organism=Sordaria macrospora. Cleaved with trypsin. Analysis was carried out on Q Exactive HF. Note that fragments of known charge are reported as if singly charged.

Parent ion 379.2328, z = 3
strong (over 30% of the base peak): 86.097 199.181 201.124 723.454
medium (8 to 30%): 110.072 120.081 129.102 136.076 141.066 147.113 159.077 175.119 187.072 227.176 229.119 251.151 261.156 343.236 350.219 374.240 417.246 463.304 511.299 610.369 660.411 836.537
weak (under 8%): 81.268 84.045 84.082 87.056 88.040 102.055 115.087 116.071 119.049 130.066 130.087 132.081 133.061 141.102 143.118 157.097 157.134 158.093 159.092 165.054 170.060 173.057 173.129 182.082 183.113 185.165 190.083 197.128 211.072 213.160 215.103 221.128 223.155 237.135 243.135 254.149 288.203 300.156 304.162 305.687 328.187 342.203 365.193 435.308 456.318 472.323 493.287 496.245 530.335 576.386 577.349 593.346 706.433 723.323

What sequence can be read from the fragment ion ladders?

The 3+ precursor at m/z 379.2328 corresponds to a neutral mass of 1134.677 Da.

The y series is read from the C-terminus and starts from water plus a proton (19.018):
y1 147.113: +128.095 = K
y2 261.156: +114.043 = N
y3 374.240: +113.084 = L/I
y4 511.299: +137.059 = H
y5 610.369: +99.070 = V
y6 723.454: +113.085 = L/I
y7 836.537: +113.083 = L/I
Delta mass, final y ion to intact peptide (MH+): 299.15 = perhaps L/I + W (order unknown)

In the b series, reading runs from the N-terminus and begins at a proton (1.007):
b ion 187.072: +186.065 = perhaps W, or A + D, or E + G (order unknown)
b ion 300.156: +113.084 = L/I

From these steps alone: [186.065 Da]LLLVHLNK. L is written for L/I.

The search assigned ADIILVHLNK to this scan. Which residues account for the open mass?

186.065 = AD (calculated 186.064)
Peptide mass: 1134.676 Da (calculated).

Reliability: 0.99
Matched peaks: imm(K-NH3) 84.082, imm(L/I) 86.097, imm(N) 87.056, imm(D) 88.040, imm(H) 110.072, y1-H2O 129.102, y1-NH3 130.087, y1 147.113, a2 159.077, internal-LV-CO 185.165, b2 187.072, internal-II-CO 199.181, internal-DI-CO 201.124, internal-LV 213.160, internal-HL-CO 223.155, internal-II 227.176, internal-DI 229.119, internal-VH 237.135, internal-HL 251.151, y2 261.156, b3 300.156, y5^2 305.687, internal-DII 342.203, internal-LVH 350.219, internal-HLN 365.193, y3 374.240, internal-ILVH 463.304, y4-H2O 493.287, y4 511.299, y5-NH3 593.346, y5 610.369, y6-NH3 706.433, y6 723.454, y7 836.537